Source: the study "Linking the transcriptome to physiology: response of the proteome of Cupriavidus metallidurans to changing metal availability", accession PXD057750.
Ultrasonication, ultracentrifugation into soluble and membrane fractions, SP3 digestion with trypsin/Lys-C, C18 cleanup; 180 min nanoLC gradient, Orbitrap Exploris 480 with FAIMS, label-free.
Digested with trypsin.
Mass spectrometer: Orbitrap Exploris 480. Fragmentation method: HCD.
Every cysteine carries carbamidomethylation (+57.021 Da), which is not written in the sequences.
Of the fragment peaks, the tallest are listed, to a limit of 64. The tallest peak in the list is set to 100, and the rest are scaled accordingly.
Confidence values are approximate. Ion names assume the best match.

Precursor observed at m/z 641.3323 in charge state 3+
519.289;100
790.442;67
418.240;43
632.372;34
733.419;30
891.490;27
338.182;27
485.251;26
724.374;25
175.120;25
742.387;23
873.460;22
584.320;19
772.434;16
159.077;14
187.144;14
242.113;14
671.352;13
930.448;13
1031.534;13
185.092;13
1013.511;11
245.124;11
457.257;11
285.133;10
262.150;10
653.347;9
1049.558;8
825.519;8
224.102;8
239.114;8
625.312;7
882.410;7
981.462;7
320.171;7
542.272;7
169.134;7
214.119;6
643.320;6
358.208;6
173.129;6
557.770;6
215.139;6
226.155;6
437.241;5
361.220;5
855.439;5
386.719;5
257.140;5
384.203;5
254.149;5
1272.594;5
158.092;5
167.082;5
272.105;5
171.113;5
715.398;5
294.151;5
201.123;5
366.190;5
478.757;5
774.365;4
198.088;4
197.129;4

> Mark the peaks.
mz,ion
158.092,y(1)-NH3
159.077,int(SA)
173.129,a(2)
175.120,y(1)
187.144,int(TI-CO)
197.129,int(TI-H2O)
201.123,b(2)
215.139,int(TI)
239.114,int(TH)
245.124,y(2)-NH3
257.140,int(HF-CO)
262.150,y(2)
285.133,int(HF)
320.171,b(3)-H2O
338.182,b(3)
358.208,y(7)-H2O++
361.220,y(3)
384.203,int(HFV)
386.719,y(8)-H2O++
418.240,y(4)
437.241,y(9)-H2O++
457.257,a(4)
485.251,b(4)
519.289,y(5)
557.770,b(11)-H2O++
584.320,b(5)
632.372,y(6)
653.347,b(6)-H2O
671.352,b(6)
724.374,b(7)-H2O
733.419,y(7)
742.387,b(7)
772.434,y(8)-H2O
790.442,y(8)
891.490,y(9)
930.448,b(9)
1049.558,y(11)
1272.594,b(13)-H2O

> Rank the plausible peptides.
VTHFVSAMGTTGTITGVSR 0.99